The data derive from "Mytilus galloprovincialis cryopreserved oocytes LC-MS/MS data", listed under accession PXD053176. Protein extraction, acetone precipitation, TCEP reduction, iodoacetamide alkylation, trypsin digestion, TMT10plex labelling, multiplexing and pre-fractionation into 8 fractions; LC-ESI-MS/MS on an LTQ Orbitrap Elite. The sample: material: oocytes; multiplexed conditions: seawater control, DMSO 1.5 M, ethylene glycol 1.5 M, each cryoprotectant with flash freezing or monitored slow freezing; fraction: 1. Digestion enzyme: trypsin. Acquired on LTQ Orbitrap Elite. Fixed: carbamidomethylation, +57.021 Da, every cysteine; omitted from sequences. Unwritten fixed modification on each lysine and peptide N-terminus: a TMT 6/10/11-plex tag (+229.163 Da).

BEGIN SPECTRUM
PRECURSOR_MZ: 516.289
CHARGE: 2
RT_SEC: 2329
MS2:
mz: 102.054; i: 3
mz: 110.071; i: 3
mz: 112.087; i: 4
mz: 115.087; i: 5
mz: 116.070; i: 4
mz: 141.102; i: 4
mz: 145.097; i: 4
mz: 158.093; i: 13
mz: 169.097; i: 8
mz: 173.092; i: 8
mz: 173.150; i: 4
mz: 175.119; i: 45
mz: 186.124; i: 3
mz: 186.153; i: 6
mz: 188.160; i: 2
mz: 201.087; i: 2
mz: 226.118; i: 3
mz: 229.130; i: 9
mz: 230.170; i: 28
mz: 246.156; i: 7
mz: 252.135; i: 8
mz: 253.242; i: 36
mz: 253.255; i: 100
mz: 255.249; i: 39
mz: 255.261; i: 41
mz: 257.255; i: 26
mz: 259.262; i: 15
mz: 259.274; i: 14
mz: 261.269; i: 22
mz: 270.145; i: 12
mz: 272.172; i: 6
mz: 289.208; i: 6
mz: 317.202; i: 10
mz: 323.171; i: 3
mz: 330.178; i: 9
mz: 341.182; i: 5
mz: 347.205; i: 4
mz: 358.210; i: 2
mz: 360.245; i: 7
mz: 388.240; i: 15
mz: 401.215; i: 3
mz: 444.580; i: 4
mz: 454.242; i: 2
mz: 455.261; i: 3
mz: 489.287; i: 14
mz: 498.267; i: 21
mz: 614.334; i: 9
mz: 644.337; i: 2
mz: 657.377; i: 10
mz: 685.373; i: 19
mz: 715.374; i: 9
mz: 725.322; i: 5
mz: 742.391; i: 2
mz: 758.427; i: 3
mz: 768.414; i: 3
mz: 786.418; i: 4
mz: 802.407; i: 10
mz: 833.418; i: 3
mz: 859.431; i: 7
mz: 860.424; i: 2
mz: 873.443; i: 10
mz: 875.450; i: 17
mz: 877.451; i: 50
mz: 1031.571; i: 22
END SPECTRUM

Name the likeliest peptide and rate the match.
1) SAEPATAR (firm, 99%)

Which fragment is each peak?
102.05 is immonium E, 112.09 is immonium R-NH3, 158.09 is y1-NH3, 175.12 is y1, 229.13 is y2-NH3, 230.17 is whole tag, 246.16 is y2, 252.14 is PAT-H2O internal, 270.15 is PAT internal, 289.21 is a1, 317.20 is b1, 330.18 is y3-NH3, 341.18 is PATA internal, 347.21 is y3, 360.25 is a2, 388.24 is b2, 401.22 is y4-NH3, 489.29 is a3, 498.27 is y5-NH3, 614.33 is b4, 644.34 is y6, 657.38 is a5, 685.37 is b5, 715.37 is y7, 758.43 is a6, 768.41 is b6-H2O, 786.42 is b6, 1031.57 is parent